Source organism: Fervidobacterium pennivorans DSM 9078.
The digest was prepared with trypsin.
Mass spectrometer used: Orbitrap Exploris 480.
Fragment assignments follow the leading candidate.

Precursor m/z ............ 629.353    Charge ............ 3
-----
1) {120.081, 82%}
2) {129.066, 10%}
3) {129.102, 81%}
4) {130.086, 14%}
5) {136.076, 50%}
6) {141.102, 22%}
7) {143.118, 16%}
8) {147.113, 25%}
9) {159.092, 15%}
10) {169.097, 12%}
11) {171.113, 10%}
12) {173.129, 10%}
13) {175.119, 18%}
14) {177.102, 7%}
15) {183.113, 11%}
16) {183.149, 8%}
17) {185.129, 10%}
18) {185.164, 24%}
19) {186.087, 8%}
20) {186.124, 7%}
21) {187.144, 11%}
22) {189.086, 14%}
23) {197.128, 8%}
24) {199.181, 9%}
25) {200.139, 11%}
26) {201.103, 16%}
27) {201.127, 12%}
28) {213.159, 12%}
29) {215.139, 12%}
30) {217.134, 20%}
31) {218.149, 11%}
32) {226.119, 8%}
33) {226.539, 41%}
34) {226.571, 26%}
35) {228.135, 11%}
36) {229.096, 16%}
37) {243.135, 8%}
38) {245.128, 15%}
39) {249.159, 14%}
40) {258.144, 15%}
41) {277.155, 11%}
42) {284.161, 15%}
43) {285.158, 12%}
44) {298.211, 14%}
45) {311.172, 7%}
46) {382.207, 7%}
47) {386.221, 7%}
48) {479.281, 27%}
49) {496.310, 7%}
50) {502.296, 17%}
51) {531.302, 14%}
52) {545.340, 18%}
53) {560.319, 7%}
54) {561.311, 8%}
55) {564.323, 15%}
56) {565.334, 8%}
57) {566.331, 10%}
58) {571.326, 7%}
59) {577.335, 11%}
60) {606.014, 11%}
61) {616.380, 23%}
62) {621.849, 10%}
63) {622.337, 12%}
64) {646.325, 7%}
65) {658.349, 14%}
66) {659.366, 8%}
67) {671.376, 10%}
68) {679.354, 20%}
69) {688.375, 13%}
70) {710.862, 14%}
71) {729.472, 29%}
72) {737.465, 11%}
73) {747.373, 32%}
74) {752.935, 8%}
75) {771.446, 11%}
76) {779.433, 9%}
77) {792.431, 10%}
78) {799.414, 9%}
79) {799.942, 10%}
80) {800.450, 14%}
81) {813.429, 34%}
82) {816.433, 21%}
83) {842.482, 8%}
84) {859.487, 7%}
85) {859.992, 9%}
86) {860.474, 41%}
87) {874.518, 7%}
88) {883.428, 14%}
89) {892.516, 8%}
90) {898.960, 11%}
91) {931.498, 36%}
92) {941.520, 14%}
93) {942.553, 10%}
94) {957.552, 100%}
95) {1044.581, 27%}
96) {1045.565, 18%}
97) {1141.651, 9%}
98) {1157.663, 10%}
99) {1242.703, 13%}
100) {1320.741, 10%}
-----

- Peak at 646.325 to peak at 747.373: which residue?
  gap=101.048; residue=threonine (T); residue mass=101.048

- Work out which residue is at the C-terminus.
  Residue: arginine (R).

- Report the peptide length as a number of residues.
  Number of residues: 18.

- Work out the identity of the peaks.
  175.119 is y1, 531.302 is y4, 646.325 is y5, 747.373 is y6, 860.474 is y7, 931.498 is y8, 1044.581 is y9, 1157.663 is y10, 1320.741 is y11, 752.935 is y13²⁺, 859.487 is y16²⁺, 169.097 is b2, 226.119 is b3, 382.207 is b5, 566.331 is b7, 842.482 is b9, 141.102 is a2, 136.076 is Imm-Y, 859.992 is y16²⁺ 13C

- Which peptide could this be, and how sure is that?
  APGGVALYILALTDNKNR - near certain, 99%

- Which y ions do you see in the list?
  y1, y4, y5, y6, y7, y8, y9, y10, y11, y13 and y16.

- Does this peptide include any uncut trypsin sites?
  1, located after K16.

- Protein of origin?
  Probable transcriptional regulatory protein Ferpe_1384 (Ferpe_1384, H9UD65), residues 91 to 108.

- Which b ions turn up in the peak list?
  b2, b3, b5, b7 and b9.